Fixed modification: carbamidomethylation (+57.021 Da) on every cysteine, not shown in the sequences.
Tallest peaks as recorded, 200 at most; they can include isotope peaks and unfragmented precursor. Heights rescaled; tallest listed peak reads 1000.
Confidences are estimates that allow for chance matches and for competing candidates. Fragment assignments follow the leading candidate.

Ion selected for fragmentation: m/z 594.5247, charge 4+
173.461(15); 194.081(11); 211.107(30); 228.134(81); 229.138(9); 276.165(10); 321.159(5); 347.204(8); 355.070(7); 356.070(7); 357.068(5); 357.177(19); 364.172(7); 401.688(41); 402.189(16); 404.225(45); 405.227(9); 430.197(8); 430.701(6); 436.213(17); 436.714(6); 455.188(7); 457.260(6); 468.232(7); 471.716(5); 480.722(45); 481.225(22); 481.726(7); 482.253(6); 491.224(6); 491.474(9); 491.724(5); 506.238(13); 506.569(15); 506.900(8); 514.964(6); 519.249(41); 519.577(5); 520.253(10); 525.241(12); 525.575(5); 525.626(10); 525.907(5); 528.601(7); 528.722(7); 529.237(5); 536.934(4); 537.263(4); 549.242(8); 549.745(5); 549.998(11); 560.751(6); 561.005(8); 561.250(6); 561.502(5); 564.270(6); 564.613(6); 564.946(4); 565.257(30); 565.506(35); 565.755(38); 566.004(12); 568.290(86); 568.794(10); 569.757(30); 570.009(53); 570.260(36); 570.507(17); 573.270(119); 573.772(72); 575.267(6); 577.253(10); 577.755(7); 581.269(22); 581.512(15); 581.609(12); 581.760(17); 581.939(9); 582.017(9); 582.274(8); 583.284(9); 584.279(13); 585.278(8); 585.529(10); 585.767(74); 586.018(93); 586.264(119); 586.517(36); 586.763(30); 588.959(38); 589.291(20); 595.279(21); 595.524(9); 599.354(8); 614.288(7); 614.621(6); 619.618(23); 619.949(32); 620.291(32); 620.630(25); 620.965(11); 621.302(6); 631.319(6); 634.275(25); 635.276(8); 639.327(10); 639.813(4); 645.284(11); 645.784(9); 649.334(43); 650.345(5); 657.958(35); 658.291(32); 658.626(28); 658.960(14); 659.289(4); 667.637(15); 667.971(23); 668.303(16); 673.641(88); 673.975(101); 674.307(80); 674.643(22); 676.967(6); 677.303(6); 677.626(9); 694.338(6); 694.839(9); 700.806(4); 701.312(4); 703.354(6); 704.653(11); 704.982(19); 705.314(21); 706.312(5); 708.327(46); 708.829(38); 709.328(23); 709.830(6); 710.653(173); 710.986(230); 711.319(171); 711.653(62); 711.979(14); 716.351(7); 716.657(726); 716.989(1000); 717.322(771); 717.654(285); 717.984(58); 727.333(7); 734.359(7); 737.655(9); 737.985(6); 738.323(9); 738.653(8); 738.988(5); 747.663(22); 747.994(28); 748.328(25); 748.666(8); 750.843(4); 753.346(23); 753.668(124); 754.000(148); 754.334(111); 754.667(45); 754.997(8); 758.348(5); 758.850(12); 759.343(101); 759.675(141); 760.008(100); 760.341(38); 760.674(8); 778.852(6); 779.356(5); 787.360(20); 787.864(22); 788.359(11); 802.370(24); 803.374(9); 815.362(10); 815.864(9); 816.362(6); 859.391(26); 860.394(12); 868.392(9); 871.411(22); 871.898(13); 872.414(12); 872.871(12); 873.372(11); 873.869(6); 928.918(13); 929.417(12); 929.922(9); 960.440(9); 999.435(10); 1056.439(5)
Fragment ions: 211.107 [b2-NH3]; 228.134 [b2]; 229.138 [b2 13C]; 276.165 [y2]; 347.204 [y3]; 357.177 [b3]; 401.688 [y8^2]; 402.189 [y8^2 13C]; 404.225 [y4]; 405.227 [y4 13C]; 430.197 [y9^2]; 430.701 [y9^2 13C]; 471.716 [y10-H2O^2]; 480.722 [y10^2]; 481.225 [y10^2 13C]; 481.726 [y10^2 13C2]; 506.238 [b12^3]; 506.569 [b12^3 13C]; 506.900 [b12^3 13C2]; 519.249 [y5]; 520.253 [y5 13C]; 525.241 [b13^3]; 525.575 [b13^3 13C]; 525.907 [b13^3 13C2]; 536.934 [y15^3]; 569.757 [y20^4]; 570.009 [y20^4 13C]; 570.260 [y20^4 13C2]; 570.507 [y20^4 13C3]; 581.269 [b15^3]; 619.618 [b16^3]; 619.949 [b16^3 13C]; 634.275 [y6]; 635.276 [y6 13C]; 657.958 [b17^3]; 658.291 [b17^3 13C]; 658.626 [b17^3 13C2]; 658.960 [b17^3 13C3]; 673.641 [y18^3]; 673.975 [y18^3 13C]; 674.307 [y18^3 13C2]; 674.643 [y18^3 13C3]; 676.967 [b18^3]; 677.303 [b18^3 13C]; 708.327 [b11^2]; 708.829 [b11^2 13C]; 709.328 [b11^2 13C2]; 709.830 [b11^2 13C3]; 716.657 [y19^3]; 716.989 [y19^3 13C]; 717.322 [y19^3 13C2]; 717.654 [y19^3 13C3]; 758.850 [b12^2]; 759.343 [y20^3]; 759.675 [y20^3 13C]; 760.008 [y20^3 13C2]; 760.341 [y20^3 13C3]; 778.852 [b13-NH3^2]; 779.356 [b13-NH3^2 13C]; 787.360 [b13^2]; 787.864 [b13^2 13C]; 788.359 [b13^2 13C2]; 802.370 [y8]; 803.374 [y8 13C]; 859.391 [y9]; 860.394 [y9 13C]; 871.411 [b15^2]; 928.918 [b16^2]; 929.417 [b16^2 13C]; 929.922 [b16^2 13C2]; 960.440 [y10]
First choice: VQECSYNRLQHTGPADDGATR
Conf.: near certain
Competing matches: none
Formula: C96H151N33O36S | Precursor mass error: -1.0 ppm | Cleavages seen: 12 of 20 | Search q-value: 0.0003 | Species: Mus musculus | Residues the ladder does not order: C4-Y6, N7-H11, P14-A15, T20-R21

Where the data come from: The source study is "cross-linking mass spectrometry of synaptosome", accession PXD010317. The sample material stems from Mus musculus. Conditions of this sample: run type: fraction series; strain: C57BL/6; material: hippocampus; extract: synaptosome fraction; treatment: DSSO cross-linking; fraction: SCX fraction 18. Protease used: trypsin. Spectra were acquired by CID fragmentation; the instrument was LTQ Orbitrap Elite.